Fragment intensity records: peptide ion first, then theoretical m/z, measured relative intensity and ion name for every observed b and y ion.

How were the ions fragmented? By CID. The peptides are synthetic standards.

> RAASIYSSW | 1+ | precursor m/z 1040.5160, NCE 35
- peak 299.183 / 2.0 "b3"
- peak 379.161 / 1.0 "y3"
- peak 386.215 / 9.0 "b4"
- peak 499.299 / 9.0 "b5"
- peak 542.225 / 5.0 "y4"
- peak 655.309 / 1.0 "y5"
- peak 662.362 / 20.0 "b6"
- peak 742.341 / 1.0 "y6"
- peak 749.394 / 27.0 "b7"
- peak 813.378 / 1.0 "y7"
- peak 836.426 / 100.0 "b8"
- peak 884.415 / 5.0 "y8"

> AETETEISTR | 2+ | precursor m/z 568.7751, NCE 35
- peak 201.087 / 23.8 "b2"
- peak 276.167 / 14.3 "y2"
- peak 302.135 / 9.5 "b3"
- peak 363.199 / 76.2 "y3"
- peak 431.177 / 14.3 "b4"
- peak 468.735 / 61.9 "y8++"
- peak 476.283 / 52.4 "y4"
- peak 532.225 / 14.3 "b5"
- peak 533.257 / 9.5 "y9++"
- peak 605.325 / 38.1 "y5"
- peak 661.268 / 23.8 "b6"
- peak 706.373 / 71.4 "y6"
- peak 774.352 / 38.1 "b7"
- peak 835.416 / 28.6 "y7"
- peak 861.384 / 14.3 "b8"
- peak 936.463 / 100.0 "y8"

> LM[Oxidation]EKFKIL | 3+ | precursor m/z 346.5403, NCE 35
- peak 132.102 / 6.0 "y1"
- peak 245.186 / 2.0 "y2"
- peak 259.636 / 1.0 "b4++"
- peak 261.127 / 12.0 "b2"
- peak 373.281 / 3.0 "y3"
- peak 389.247 / 12.0 "y6++"
- peak 390.169 / 2.0 "b3"
- peak 397.217 / 9.0 "b6++"
- peak 453.760 / 16.0 "b7++"
- peak 462.765 / 100.0 "y7++"
- peak 518.264 / 1.0 "b4"
- peak 520.349 / 5.0 "y4"

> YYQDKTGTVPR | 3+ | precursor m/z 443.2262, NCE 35
- peak 136.589 / 7.8 "y2++"
- peak 175.119 / 2.2 "y1"
- peak 265.158 / 1.1 "y5++"
- peak 272.172 / 11.1 "y2"
- peak 315.682 / 2.2 "y6++"
- peak 327.134 / 32.2 "b2"
- peak 371.240 / 8.9 "y3"
- peak 379.730 / 3.3 "y7++"
- peak 400.185 / 4.4 "b6++"
- peak 428.695 / 12.2 "b7++"
- peak 437.243 / 58.9 "y8++"
- peak 455.193 / 3.3 "b3"
- peak 472.288 / 4.4 "y4"
- peak 479.219 / 2.2 "b8++"
- peak 501.272 / 100.0 "y9++"
- peak 528.753 / 2.2 "b9++"
- peak 529.309 / 10.0 "y5"
- peak 570.219 / 3.3 "b4"
- peak 582.804 / 44.4 "y10++"
- peak 630.357 / 4.4 "y6"
- peak 698.314 / 3.3 "b5"

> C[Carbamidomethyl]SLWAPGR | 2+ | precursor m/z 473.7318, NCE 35
- peak 175.119 / 3.0 "y1"
- peak 232.140 / 2.0 "y2"
- peak 248.070 / 20.0 "b2"
- peak 293.658 / 1.0 "y5++"
- peak 329.193 / 64.0 "y3"
- peak 350.200 / 5.0 "y6++"
- peak 361.154 / 57.0 "b3"
- peak 400.230 / 95.0 "y4"
- peak 547.233 / 36.0 "b4"
- peak 586.310 / 100.0 "y5"
- peak 618.270 / 24.0 "b5"
- peak 699.394 / 43.0 "y6"
- peak 715.323 / 1.0 "b6"
- peak 772.345 / 1.0 "b7"
- peak 786.426 / 2.0 "y7"

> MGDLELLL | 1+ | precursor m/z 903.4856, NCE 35
- peak 304.096 / 2.0 "b3"
- peak 417.180 / 4.0 "b4"
- peak 487.313 / 2.0 "y4"
- peak 546.223 / 10.0 "b5"
- peak 600.397 / 3.0 "y5"
- peak 659.307 / 38.0 "b6"
- peak 772.445 / 100.0 "y7"

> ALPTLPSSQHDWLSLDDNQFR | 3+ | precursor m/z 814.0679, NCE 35
- peak 496.313 / 10.0 "b5"
- peak 723.872 / 10.0 "b13++"
- peak 794.343 / 5.0 "y6"
- peak 972.945 / 100.0 "y16++"
- peak 994.459 / 10.0 "y8"
- peak 1029.487 / 10.0 "y17++"
- peak 1080.011 / 5.0 "y18++"
- peak 1128.538 / 65.0 "y19++"